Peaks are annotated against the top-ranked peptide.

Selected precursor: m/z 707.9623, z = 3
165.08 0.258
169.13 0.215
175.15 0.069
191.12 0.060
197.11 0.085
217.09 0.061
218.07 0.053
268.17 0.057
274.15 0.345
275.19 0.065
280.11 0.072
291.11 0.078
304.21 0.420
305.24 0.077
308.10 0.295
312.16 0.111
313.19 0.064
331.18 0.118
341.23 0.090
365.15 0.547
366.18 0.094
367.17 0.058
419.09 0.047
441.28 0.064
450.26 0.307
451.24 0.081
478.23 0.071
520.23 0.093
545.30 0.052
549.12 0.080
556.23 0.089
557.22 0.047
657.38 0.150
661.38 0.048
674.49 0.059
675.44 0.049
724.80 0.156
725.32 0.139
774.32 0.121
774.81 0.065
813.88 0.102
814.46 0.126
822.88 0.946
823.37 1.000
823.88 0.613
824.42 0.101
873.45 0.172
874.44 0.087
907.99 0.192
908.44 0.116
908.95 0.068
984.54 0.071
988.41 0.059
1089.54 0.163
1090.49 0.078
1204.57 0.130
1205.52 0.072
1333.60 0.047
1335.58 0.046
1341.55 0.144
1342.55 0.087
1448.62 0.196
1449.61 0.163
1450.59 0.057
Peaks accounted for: 175.15 [y1], 280.11 [a2], 304.21 [y2], 308.10 [b2], 365.15 [b3], 366.18 [b3 M+1], 450.26 [a4], 478.23 [b4], 520.23 [y4], 545.30 [y9++], 549.12 [y14+++], 657.38 [y5], 674.49 [b6], 774.32 [y13++], 813.88 [y14-H2O++], 822.88 [y14++], 873.45 [y7], 874.44 [y7 M+1], 907.99 [y16++], 984.54 [y8-H2O], 1089.54 [y9], 1090.49 [y9 M+1], 1204.57 [y10], 1205.52 [y10 M+1], 1333.60 [y11], 1448.62 [y12], 1449.61 [y12 M+1]
Peptide call: FC[Carbamidomethyl]GLPVDEDSESEHTDER
Certainty: firm, 99%
Also possible: nothing close
Mods: carbamidomethylation on C2 | Calculated mass: 2120.8593 Da | Explained intensity: 49% | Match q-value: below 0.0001 | Measured neutral mass: 2120.865 Da

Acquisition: The sample originates from Nitrosopumilus maritimus SCM1. The peptides result from digestion with trypsin. Mass spectrometer: Orbitrap Fusion. Fragment masses are of low resolution, good to about 0.5 m/z.